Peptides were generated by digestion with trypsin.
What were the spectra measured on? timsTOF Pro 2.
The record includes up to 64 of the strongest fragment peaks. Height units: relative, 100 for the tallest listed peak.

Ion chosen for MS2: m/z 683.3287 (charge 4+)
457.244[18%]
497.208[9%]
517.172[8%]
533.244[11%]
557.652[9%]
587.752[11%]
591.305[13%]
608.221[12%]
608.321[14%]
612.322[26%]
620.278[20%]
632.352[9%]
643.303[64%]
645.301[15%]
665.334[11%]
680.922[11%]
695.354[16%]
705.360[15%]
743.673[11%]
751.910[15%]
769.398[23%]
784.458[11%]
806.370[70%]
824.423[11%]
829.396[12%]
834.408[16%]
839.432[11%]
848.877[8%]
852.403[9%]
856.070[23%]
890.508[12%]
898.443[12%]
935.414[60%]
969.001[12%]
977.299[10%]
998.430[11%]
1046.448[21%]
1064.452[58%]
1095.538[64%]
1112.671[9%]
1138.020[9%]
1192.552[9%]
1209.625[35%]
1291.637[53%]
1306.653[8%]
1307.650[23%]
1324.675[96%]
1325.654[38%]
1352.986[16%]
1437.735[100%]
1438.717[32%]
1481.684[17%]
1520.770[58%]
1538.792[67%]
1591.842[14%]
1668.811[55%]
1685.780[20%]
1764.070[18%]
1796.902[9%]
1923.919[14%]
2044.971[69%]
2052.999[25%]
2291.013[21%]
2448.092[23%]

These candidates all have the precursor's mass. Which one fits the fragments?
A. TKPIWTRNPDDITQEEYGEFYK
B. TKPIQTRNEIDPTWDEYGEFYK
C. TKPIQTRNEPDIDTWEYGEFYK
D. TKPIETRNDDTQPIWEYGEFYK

Choice A (TKPIWTRNPDDITQEEYGEFYK).

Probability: 0.99
Ions assigned: 457.244 y_3 | 587.752 y_9-H2O^2+ | 643.303 y_5 | 806.370 y_6 | 834.408 y_20^3+ | 898.443 b_15^2+ | 935.414 y_7 | 1046.448 y_8-H2O | 1064.452 y_8 | 1209.625 b_10 | 1306.653 b_11-H2O | 1307.650 b_11-NH3 | 1324.675 b_11 | 1437.735 b_12 | 1520.770 b_13-H2O | 1538.792 b_13 | 2291.013 y_18